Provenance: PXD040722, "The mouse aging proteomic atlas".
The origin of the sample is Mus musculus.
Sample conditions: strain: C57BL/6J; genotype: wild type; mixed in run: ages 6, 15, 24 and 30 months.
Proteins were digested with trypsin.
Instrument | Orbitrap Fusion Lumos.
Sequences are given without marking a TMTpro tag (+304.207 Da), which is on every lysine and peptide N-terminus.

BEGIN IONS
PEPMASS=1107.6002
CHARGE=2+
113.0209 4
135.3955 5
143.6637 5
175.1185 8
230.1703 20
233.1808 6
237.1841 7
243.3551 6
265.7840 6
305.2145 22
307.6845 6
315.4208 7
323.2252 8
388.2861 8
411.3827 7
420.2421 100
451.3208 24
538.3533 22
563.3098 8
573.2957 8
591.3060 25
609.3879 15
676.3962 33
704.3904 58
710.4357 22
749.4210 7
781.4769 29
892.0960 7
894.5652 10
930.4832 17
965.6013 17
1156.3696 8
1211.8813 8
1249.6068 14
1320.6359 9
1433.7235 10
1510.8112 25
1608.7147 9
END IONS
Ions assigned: 451.3208 = y1, 538.3533 = y2, 609.3879 = y3, 710.4357 = y4, 781.4769 = y5, 894.5652 = y6, 965.6013 = y7, 1510.8112 = y12, 420.2421 = b1, 591.3060 = b3, 704.3904 = b4, 930.4832 = b6, 1249.6068 = b9, 1320.6359 = b10, 1433.7235 = b11, 573.2957 = b3-18, 563.3098 = a3, 676.3962 = a4, 305.2145 = cleaved tag
Top hit: N[+0.9840]GNLPEFGDAIATASK (0.98)
Theoretical neutral mass: 2213.1825 Da | Bond coverage: 11 of 15 | Protein: Talin-1 (Tln1, P26039) | Protein's organism: Mus musculus | Measured neutral mass: 2213.186 Da